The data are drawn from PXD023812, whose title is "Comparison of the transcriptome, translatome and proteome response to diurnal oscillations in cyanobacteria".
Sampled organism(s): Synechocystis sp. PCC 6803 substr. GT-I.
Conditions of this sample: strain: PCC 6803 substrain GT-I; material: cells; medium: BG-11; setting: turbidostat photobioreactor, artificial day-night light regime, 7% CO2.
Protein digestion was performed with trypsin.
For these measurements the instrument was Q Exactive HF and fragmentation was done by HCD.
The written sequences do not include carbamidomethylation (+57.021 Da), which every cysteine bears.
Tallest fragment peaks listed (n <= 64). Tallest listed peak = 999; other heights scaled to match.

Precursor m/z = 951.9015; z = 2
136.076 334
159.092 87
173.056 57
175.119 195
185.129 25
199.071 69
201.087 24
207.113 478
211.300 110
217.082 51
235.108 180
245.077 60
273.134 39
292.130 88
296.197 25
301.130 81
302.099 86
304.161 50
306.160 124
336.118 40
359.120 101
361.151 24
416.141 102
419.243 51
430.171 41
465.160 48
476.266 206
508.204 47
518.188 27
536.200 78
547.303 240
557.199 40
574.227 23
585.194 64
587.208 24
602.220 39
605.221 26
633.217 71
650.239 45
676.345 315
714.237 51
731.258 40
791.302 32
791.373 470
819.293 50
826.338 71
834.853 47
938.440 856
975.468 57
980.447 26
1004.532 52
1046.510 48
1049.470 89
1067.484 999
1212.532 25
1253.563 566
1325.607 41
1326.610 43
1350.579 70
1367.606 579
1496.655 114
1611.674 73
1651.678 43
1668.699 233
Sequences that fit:
1. AYGN(deam)ENWEFDEAGLMR, 0.99
Mods: deamidation on N4
Chemical formula: C83H115N21O29S
Calculated monoisotopic mass: 1901.7890 Da
Matched intensity: 89%
Bonds covered: 14 of 15
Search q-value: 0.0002
Taxon: Synechocystis sp.
Fragment annotation:
136.076  imm(Y)
159.092  imm(W)
173.056  internal GN(deam)
175.119  y1
201.087  internal EA
207.113  a2
217.082  internal N(deam)E-CO
235.108  b2
245.077  internal N(deam)E
273.134  internal NW-CO
292.130  b3
301.130  internal NW
302.099  internal GN(deam)E
306.160  y2
336.118  internal YGN(deam)
359.120  internal N(deam)EN
416.141  internal GN(deam)EN
419.243  y3
430.171  internal ENW
465.160  internal YGN(deam)E
476.266  y4
508.204  a5
518.188  b5-H2O
536.200  b5
547.303  y5
633.217  b6-NH3
650.239  b6
676.345  y6
791.373  y7
819.293  b7-NH3
826.338  y14-NH3^2+
834.853  y14^2+
938.440  y8
1049.470  y9-H2O
1067.484  y9
1253.563  y10
1350.579  y11-NH3
1367.606  y11
1496.655  y12
1611.674  y13
1651.678  y14-NH3
1668.699  y14